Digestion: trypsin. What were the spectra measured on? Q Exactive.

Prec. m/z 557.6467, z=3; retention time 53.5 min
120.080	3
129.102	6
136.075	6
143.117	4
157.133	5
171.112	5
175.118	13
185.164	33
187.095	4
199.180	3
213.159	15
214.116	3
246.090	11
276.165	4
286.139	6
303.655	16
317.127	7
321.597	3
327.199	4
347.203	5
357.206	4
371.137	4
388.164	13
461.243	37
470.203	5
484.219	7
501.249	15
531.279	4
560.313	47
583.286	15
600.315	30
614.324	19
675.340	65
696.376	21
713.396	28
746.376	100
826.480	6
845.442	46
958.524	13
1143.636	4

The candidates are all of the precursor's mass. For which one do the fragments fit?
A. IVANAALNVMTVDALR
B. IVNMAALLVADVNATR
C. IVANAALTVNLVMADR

B; IVNMAALLVADVNATR.

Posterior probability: 0.99
Interpreted peaks: 143.117 internal VA-28; 171.112 internal VA; 175.118 y1; 185.164 a2; 213.159 b2; 214.116 internal VN; 246.090 internal NM; 276.165 y2; 286.139 internal VAD; 317.127 internal NMA; 327.199 b3; 347.203 y3; 388.164 internal NMAA; 461.243 y4; 560.313 y5; 583.286 b6-17; 600.315 b6; 675.340 y6; 696.376 b7-17; 713.396 b7; 746.376 y7; 826.480 b8; 845.442 y8; 958.524 y9